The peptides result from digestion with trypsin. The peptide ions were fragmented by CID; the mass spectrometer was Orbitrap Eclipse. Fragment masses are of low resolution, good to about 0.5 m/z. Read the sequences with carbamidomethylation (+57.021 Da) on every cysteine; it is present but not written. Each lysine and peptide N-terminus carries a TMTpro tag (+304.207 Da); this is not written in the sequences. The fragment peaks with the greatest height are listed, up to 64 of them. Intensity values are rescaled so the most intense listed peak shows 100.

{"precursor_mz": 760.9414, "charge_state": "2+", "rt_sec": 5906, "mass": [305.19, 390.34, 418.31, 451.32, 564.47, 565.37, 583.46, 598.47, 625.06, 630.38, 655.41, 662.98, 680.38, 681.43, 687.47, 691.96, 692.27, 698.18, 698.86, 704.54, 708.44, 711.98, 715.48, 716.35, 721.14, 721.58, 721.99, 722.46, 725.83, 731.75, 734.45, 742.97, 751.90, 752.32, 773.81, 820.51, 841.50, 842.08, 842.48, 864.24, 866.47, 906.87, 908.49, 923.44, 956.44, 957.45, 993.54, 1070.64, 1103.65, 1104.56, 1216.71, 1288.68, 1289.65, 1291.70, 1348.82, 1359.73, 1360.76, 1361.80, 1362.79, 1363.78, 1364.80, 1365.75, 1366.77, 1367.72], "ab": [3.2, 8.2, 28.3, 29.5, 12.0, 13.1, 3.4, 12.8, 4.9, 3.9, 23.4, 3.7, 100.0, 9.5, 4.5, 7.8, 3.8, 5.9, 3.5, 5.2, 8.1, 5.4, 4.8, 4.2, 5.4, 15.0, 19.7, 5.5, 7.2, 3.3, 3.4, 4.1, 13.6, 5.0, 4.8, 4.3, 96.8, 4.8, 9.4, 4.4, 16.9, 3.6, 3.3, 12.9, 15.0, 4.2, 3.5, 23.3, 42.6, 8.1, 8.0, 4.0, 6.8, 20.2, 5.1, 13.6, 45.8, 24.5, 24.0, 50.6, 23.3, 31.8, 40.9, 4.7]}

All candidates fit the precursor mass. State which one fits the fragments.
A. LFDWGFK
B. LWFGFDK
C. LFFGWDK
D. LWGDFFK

Candidate A. How many b and y ions does each candidate match? 12 for A, 5 for B, 8 for C and 6 for D.

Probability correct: 99%
Peaks accounted for: 390.34 a1 | 418.31 b1 | 451.32 y1 | 565.37 b2 | 598.47 y2 | 655.41 y3 | 680.38 b3 | 681.43 b3 iso1 | 751.90 p-H2O^2+ | 841.50 y4 | 866.47 b4 | 923.44 b5 | 956.44 y5 | 957.45 y5 iso1 | 1070.64 b6 | 1103.65 y6 | 1104.56 y6 iso1